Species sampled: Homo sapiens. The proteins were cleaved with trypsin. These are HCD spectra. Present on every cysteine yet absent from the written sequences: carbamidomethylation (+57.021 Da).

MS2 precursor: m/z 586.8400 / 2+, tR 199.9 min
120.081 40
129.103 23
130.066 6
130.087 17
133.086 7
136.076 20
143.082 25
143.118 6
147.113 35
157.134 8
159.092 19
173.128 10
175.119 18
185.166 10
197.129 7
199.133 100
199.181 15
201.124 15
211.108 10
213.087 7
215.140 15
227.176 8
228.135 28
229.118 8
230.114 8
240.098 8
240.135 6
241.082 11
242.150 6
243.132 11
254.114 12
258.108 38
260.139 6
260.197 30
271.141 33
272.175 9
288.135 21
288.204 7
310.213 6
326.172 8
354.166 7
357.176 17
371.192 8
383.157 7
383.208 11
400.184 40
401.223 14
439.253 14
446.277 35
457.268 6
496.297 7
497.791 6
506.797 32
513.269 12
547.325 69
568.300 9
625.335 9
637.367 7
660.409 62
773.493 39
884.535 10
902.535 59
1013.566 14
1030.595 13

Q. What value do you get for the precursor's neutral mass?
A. Result 1171.665 Da; calc: (m/z − 1.00728) × 2.

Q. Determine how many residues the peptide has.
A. Peptide length = 9 residues.

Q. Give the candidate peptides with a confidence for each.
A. (carb)-VQEIITWLK (90%)

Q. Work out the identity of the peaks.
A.
- y1, 147.113
- y2, 260.197
- y3, 446.277
- y4, 547.325
- y5, 660.409
- y6, 773.493
- y7, 902.535
- y8, 1030.595
- b1, 143.082
- b2, 271.141
- b3, 400.184
- b4, 513.269
- y1-H2O, 129.103
- y1-NH3, 130.087
- y8-NH3, 1013.566
- y8-H2O^2+, 506.797
- b2-NH3, 254.114
- b3-NH3, 383.157
- int IT-H2O, 197.129
- int II-CO, 199.181
- int IT, 215.140
- int II, 227.176
- int QE-CO, 230.114
- int QE-H2O, 240.098
- int EI, 243.132
- int QE, 258.108
- int TW-CO, 260.139
- int TW, 288.135
- int QEI, 371.192
- int EIIT, 457.268
- imm W, 159.092

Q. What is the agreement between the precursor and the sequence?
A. Against the calculated m/z of 586.8373, the error is +4.5 ppm.